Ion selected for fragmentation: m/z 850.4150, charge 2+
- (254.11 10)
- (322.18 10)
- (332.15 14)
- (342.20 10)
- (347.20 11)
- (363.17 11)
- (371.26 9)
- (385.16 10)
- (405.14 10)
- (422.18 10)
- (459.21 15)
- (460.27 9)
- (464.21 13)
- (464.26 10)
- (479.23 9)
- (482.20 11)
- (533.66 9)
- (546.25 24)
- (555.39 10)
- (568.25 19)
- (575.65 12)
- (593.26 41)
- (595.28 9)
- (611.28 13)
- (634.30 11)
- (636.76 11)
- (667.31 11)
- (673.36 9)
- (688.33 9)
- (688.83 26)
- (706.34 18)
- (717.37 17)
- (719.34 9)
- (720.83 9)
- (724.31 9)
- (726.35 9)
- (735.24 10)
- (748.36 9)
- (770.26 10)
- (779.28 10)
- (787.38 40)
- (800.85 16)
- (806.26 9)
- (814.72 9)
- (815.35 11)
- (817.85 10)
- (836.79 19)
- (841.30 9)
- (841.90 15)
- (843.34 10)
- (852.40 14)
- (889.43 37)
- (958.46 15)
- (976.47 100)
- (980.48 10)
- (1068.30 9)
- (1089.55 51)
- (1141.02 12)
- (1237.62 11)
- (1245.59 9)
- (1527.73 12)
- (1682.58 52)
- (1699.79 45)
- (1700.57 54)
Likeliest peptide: TFNTFISTDDVNAVR (99%)
Mass error: -3.4 ppm; Explained intensity: 29%; Bonds covered: 7 of 14; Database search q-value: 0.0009; Neutral mass: 1698.815 Da; Residues whose order the peaks leave open: T1-F2, T8-D9, D10-R15
Annotated peaks: 976.47 [y9+] | 1089.55 [y10+] | 889.43 [y8+] | 706.34 [b6-H2O+] | 717.37 [y13-H2O++] | 958.46 [y9-H2O+] | 841.90 [parent-NH3++] | 464.21 [b4+] | 611.28 [b5+] | 363.17 [b3+] | 726.35 [y13++] | 673.36 [y6+]

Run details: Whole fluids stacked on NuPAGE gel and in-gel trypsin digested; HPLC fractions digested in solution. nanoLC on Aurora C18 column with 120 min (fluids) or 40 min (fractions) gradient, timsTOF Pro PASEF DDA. Proteins were cut into peptides with trypsin. Run on timsTOF Pro.